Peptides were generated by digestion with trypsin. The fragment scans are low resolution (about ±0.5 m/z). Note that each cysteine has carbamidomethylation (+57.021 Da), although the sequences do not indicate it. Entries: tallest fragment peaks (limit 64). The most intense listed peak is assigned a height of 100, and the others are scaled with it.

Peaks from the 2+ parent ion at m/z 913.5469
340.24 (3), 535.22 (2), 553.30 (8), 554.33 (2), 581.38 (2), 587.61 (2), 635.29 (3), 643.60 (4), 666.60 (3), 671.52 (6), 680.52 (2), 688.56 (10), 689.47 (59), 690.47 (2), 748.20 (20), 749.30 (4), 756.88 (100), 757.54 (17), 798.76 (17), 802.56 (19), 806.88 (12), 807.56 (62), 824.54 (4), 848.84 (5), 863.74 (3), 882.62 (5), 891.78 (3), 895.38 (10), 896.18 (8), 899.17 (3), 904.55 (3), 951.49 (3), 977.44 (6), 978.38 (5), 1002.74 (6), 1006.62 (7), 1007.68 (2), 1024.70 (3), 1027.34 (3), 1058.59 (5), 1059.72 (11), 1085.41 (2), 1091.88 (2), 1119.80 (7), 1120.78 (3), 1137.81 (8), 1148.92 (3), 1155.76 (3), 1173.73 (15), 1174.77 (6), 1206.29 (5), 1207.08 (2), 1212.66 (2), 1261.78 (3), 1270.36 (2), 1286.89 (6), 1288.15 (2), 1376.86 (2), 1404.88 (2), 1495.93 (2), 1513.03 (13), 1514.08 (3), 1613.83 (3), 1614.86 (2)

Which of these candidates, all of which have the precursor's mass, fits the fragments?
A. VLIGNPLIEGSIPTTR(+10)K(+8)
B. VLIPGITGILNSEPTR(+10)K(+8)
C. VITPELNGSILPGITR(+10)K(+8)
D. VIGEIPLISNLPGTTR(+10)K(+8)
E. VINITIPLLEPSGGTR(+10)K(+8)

Pick C, VITPELNGSILPGITR(+10)K(+8).

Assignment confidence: confident
Peak annotations: 671.52 -> y6-H2O; 689.47 -> y6; 690.47 -> y6 isotope; 748.20 -> y14-H2O 2+; 756.88 -> y14 2+; 798.76 -> y15-H2O 2+; 802.56 -> y7; 807.56 -> y15 2+; 824.54 -> b8; 1002.74 -> y9; 1006.62 -> b10-H2O; 1024.70 -> b10; 1059.72 -> y10; 1119.80 -> b11-H2O; 1137.81 -> b11; 1155.76 -> y11-H2O; 1173.73 -> y11; 1174.77 -> y11 isotope; 1286.89 -> y12; 1376.86 -> a14; 1404.88 -> b14; 1495.93 -> y14-NH3; 1513.03 -> y14; 1514.08 -> y14 isotope